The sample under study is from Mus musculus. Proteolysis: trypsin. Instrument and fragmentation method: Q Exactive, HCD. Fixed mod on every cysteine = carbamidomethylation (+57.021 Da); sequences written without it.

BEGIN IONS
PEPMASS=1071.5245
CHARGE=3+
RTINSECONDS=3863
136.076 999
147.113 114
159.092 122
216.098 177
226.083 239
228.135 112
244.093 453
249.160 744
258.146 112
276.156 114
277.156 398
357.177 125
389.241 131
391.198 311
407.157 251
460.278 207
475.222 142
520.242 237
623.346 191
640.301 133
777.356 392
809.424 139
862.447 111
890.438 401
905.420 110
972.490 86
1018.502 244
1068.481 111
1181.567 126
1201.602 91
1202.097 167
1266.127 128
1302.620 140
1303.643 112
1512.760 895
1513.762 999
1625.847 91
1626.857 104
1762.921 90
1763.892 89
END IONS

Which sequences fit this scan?
YLNEYGAPDAGGLEHIPLGWSYWYALEK (prob. 99%)

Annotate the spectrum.
136.076: Y immonium | 147.113: y1 | 159.092: W immonium | 216.098: int NE-CO | 226.083: int NE-H2O | 228.135: int LN | 244.093: int NE | 249.160: a2 | 258.146: y2-H2O | 276.156: y2 | 277.156: b2 | 357.177: int LNE | 389.241: y3 | 391.198: b3 | 407.157: int NEY | 460.278: y4 | 520.242: b4 | 623.346: y5 | 809.424: y6 | 972.490: y7 | 1201.602: y21++ | 1202.097: y21++ isotope | 1302.620: y10 | 1512.760: y12 | 1513.762: y12 isotope | 1625.847: y13 | 1626.857: y13 isotope | 1762.921: y14

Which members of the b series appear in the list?
b2, b3 and b4.

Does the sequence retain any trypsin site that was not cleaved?
None were missed.

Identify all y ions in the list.
y1, y2, y3, y4, y5, y6, y7, y10, y12, y13, y14 and y21.

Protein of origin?
N-acetylglucosamine-6-sulfatase (Gns, Q8BFR4), residues 142 to 169.